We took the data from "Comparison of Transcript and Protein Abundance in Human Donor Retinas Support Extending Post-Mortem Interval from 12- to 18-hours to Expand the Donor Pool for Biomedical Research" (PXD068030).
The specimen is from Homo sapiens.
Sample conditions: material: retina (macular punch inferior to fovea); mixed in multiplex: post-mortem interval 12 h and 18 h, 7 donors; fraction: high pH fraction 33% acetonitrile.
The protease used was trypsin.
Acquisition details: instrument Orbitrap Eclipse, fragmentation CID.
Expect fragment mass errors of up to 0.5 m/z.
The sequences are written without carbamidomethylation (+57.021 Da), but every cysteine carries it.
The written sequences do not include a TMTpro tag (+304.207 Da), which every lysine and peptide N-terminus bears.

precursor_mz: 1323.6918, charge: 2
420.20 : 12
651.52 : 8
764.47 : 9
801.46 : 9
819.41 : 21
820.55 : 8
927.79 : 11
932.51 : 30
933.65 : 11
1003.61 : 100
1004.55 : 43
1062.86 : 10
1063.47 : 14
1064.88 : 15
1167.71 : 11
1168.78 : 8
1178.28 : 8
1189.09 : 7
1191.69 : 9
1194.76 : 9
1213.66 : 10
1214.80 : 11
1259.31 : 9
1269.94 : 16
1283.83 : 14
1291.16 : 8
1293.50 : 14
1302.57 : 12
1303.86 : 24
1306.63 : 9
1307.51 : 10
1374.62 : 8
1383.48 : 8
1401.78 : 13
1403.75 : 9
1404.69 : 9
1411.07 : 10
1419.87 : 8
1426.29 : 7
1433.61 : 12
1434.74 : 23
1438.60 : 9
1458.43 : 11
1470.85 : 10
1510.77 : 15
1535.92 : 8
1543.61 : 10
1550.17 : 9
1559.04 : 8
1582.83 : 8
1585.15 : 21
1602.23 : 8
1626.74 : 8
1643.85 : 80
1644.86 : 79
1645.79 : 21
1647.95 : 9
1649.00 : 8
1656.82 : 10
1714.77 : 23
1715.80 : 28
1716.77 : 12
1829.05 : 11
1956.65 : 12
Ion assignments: 420.20 b1; 801.46 b5-H2O; 819.41 b5; 820.55 b5 M+1; 932.51 b6; 933.65 b6 M+1; 1003.61 b7; 1004.55 b7 M+1; 1063.47 y8; 1213.66 b9; 1302.57 y10-H2O; 1433.61 y11; 1626.74 y13-NH3; 1643.85 y13; 1644.86 y13 M+1; 1714.77 y14; 1715.80 y14 M+1
Interpretation: DLGTQLAPIIQEFFSSEQYR - fairly high, 90%
Molecular formula: C114[13C]7H185N27[15N]2O37
Error: +1.1 ppm
Share of listed intensity explained: 49%
Backbone bonds with an ion: 6 of 19
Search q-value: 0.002
Protein match: 3-hydroxyanthranilate 3,4-dioxygenase (HAAO, P46952)
Taxon: Homo sapiens
Measured neutral mass: 2645.369 Da